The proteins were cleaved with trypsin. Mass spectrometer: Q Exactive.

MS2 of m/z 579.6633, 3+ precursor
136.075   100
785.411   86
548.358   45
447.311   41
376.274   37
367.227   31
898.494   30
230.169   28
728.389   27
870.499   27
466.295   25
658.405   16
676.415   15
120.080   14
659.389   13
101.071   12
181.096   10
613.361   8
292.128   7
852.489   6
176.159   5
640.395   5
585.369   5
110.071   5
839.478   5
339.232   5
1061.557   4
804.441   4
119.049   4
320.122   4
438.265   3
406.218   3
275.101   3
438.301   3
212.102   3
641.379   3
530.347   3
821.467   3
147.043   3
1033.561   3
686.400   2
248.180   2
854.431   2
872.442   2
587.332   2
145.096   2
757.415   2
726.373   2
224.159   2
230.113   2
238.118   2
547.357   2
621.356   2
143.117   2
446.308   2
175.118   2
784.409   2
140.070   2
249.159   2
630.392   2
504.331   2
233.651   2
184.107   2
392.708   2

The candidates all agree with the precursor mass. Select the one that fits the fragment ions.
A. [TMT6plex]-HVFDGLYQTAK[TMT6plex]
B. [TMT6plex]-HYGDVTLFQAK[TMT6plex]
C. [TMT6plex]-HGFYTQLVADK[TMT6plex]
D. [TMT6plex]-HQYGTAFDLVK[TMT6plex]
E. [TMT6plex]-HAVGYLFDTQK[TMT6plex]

Candidate A.

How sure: 99%
Labelled peaks: 101.071 is immonium Q | 110.071 is immonium H | 120.080 is immonium F | 136.075 is immonium Y | 212.102 is internal-QT-H2O | 224.159 is y2++ | 230.113 is internal-QT | 230.169 is whole tag | 233.651 is b2++ | 292.128 is internal-YQ | 320.122 is internal-FDG | 339.232 is a1+ | 367.227 is b1+ | 376.274 is y1+ | 438.301 is a2+ | 447.311 is y2+ | 466.295 is b2+ | 530.347 is y3-H2O+ | 548.358 is y3+ | 585.369 is a3+ | 613.361 is b3+ | 658.405 is y4-H2O+ | 659.389 is y4-NH3+ | 676.415 is y4+ | 728.389 is b4+ | 757.415 is a5+ | 785.411 is b5+ | 821.467 is y5-H2O+ | 839.478 is y5+ | 870.499 is a6+ | 898.494 is b6+ | 1033.561 is a7+ | 1061.557 is b7+